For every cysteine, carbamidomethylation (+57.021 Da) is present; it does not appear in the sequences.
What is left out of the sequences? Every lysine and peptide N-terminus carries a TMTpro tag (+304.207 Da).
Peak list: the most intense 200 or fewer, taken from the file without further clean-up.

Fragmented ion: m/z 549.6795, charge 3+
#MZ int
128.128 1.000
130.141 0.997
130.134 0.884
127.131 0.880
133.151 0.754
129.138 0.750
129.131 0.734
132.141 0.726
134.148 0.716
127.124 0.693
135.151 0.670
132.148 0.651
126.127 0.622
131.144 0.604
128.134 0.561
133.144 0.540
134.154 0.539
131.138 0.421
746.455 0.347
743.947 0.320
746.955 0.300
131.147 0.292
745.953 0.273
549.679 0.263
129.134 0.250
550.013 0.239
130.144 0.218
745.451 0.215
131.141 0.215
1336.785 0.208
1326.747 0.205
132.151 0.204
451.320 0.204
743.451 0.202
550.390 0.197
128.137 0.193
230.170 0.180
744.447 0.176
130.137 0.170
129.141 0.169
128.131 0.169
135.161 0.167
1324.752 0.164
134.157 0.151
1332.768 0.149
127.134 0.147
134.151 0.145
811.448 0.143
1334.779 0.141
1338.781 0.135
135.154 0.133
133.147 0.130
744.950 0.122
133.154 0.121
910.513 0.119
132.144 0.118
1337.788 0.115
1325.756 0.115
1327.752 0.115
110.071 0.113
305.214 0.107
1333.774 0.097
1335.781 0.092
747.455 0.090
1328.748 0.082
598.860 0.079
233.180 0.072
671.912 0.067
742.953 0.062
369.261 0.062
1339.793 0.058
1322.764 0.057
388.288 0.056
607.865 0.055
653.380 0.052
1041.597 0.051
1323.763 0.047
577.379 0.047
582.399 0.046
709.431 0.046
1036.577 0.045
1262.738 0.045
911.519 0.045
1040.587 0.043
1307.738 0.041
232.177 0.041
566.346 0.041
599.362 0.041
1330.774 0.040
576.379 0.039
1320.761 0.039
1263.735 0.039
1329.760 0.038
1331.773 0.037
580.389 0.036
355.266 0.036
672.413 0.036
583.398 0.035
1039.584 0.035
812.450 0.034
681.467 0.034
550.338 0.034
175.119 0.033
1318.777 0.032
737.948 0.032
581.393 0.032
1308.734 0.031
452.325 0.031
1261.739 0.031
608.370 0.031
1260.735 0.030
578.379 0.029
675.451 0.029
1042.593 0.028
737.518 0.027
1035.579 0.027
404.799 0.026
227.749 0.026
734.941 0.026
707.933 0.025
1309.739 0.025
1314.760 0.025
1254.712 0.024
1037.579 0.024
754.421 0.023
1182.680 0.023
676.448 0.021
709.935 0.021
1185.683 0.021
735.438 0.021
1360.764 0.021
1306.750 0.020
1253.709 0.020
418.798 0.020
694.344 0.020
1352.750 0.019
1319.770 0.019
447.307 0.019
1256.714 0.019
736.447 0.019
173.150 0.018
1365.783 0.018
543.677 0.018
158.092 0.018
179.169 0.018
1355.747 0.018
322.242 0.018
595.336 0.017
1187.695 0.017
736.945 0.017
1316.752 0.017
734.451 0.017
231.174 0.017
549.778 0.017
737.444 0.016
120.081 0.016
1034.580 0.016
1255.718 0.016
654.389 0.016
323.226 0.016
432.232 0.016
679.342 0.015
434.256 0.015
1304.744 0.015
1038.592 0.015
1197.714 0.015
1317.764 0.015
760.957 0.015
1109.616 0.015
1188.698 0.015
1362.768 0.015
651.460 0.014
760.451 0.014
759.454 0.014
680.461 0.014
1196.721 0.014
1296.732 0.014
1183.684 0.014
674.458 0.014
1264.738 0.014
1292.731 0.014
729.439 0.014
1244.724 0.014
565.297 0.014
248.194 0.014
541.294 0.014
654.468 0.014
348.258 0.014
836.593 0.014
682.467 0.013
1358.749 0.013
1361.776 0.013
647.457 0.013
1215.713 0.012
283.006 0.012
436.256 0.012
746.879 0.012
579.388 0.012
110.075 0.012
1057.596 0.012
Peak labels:
ion	m/z
y1	451.320
y2	566.346
y3	653.380
y4	754.421
y5	811.448
y6	910.513
b1	737.518
b1^2	369.261
b2^2	418.798
b3^2	447.307
b6	1196.721
b6^2	598.860
precursor-H2O^3	543.677
precursor^3	549.679
tag ion	305.214
tag reporter	126.127
tag reporter	127.124
tag reporter	127.131
tag reporter	127.134
tag reporter	128.128
tag reporter	128.131
tag reporter	128.134
tag reporter	128.137
tag reporter	129.131
tag reporter	129.134
tag reporter	129.138
tag reporter	129.141
tag reporter	130.134
tag reporter	130.137
tag reporter	130.141
tag reporter	130.144
tag reporter	131.138
tag reporter	131.141
tag reporter	131.144
tag reporter	131.147
tag reporter	132.141
tag reporter	132.144
tag reporter	132.148
tag reporter	132.151
tag reporter	133.144
tag reporter	133.147
tag reporter	133.151
tag reporter	133.154
tag reporter	134.148
tag reporter	134.151
tag reporter	134.154
tag reporter	134.157
tag reporter	135.151
tag reporter	135.154
tag reporter	135.161
y1 iso1	452.325
precursor^3 iso1	550.013
b6^2 iso1	599.362
y3 iso1	654.389
y5 iso1	812.450
y6 iso1	911.519
b6 iso1	1197.714
Top candidate: KVGTSDK (confidence 90%)
Mods: only the fixed ones | Precursor error: -1.1 ppm | Share of listed intensity explained: 71% | Backbone bonds with an ion: 6 of 6 | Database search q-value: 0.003 | From protein: Cation-independent mannose-6-phosphate receptor (IGF2R, P11717) | Taxon: Homo sapiens | Neutral mass: 1646.017 Da | Residues whose order the peaks leave open: none

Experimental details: Sample source (organism): Homo sapiens. Sample details: material: cells. Digestion was done with trypsin. Acquired with HCD fragmentation.